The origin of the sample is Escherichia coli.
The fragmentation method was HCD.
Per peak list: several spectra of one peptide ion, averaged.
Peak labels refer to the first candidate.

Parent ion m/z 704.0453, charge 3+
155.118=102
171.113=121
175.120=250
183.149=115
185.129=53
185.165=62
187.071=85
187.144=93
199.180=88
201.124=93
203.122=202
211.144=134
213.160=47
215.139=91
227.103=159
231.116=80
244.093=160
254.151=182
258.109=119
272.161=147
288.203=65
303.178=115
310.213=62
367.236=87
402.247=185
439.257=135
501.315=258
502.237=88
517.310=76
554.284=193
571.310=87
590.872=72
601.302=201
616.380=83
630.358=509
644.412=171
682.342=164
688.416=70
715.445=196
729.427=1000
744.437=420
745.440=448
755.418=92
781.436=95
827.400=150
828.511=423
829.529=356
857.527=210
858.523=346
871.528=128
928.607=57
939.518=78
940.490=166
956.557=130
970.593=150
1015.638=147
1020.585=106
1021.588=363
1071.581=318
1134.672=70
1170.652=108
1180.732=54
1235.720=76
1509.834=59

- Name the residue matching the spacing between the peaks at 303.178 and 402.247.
  Spacing 99.069 -> valine (V), residue mass 99.068.

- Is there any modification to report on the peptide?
  Yes, this peptide carries deamidation on Q4.

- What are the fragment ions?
  175.120,y1
183.149,internal LP-CO
185.129,internal AL
185.165,internal LV-CO
187.071,internal GQ[Deamidated]
203.122,a2
211.144,internal LP
213.160,internal LV
227.103,internal PE
231.116,b2
244.093,internal DQ
258.109,internal GQ[Deamidated]A
303.178,y2
402.247,y3
439.257,internal PELV
501.315,y4
554.284,internal PELVD
601.302,b6
630.358,y5
682.342,internal PELVDQ
729.427,y6
755.418,y13^2
827.400,b8
939.518,y8-NH3
940.490,b9
956.557,y8
1071.581,y9
1170.652,y10
1509.834,y13

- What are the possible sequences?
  {"VMGQ[Deamidated]ALPELVDQVVEVVQR": 0.99}

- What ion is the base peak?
  Ion: y6. m/z: 729.427. Corresponds to the last 6 residues (VEVVQR), charge 1+.

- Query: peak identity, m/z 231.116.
  m/z 231.116 is assigned as b2, that is, the first 2 residues (VM), charge 1+.

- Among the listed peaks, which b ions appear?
  b2, b6, b8 and b9.

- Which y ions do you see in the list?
  y1, y2, y3, y4, y5, y6, y8, y9, y10 and y13.